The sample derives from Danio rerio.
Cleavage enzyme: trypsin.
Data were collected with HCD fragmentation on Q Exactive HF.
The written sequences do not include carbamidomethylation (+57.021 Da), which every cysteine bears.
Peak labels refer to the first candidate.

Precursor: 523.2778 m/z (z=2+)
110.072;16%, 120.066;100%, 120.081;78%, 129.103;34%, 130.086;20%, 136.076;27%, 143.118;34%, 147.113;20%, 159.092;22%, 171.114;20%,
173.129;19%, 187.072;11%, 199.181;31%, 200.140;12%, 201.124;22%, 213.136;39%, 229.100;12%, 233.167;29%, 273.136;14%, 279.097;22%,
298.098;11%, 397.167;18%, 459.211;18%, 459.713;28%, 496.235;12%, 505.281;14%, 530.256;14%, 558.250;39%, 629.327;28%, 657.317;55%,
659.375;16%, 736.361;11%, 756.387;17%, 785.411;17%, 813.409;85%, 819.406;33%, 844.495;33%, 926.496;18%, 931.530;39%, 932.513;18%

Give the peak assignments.
- y1 +T, 120.066
- y7, 785.411
- b4, 558.250
- b5 +V, 657.317
- b6 +V, 756.387
- b7 +G, 813.409
- b8 +I, 926.496
- a2, 233.167
- a4, 530.256
- a5, 629.327
- GI-CO internal, 143.118
- GI internal, 171.114
- CH internal, 298.098
- CHV internal, 397.167
- CHVV internal, 496.235
- imm. H, 110.072
- imm. F, 120.081

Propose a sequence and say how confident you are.
#1 FICHVVGIT (very high, 99%)

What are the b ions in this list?
b4, b5, b6, b7 and b8.

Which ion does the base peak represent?
The annotation at m/z 120.066 is y1, which stands for the last residue (T), charge 1+.